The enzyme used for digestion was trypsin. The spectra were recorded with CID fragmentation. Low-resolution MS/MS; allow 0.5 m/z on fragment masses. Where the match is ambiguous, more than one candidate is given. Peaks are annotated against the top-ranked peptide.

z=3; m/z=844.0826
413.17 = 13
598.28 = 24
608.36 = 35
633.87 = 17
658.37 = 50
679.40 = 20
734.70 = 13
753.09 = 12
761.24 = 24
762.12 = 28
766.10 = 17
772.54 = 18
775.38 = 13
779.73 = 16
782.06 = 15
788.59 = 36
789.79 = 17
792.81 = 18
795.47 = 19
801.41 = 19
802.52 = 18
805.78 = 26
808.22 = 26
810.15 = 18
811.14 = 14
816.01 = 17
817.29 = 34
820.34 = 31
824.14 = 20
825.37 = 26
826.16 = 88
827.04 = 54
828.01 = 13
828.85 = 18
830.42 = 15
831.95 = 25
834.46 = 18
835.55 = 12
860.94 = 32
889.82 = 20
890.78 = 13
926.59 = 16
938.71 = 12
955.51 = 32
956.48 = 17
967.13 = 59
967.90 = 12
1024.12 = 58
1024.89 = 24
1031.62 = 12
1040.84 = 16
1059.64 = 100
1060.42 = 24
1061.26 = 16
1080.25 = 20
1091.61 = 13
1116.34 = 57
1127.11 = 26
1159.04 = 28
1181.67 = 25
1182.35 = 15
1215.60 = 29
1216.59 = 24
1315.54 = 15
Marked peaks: y5 = 608.36, y6 = 679.40, y8 = 955.51, y10 = 1215.60, y14²⁺ = 860.94, y16²⁺ = 967.13, y17²⁺ = 1024.12, y18²⁺ = 1059.64, y19²⁺ = 1116.34, y20²⁺ = 1181.67, b4 = 413.17, b6 = 598.28, b12 = 1315.54, b12²⁺ = 658.37, b14²⁺ = 788.59, b16²⁺ = 926.59, y7-NH3 = 825.37, y8 isotope = 956.48, y10 isotope = 1216.59
Match: APMIANPDFKDDPYIYAFNSLK (confidence 0.90)
Mods: none
Monoisotopic mass: 2529.2250 Da
Mass error: +0.4 ppm
Cleavages seen: 10 of 21
Precursor neutral mass: 2529.226 Da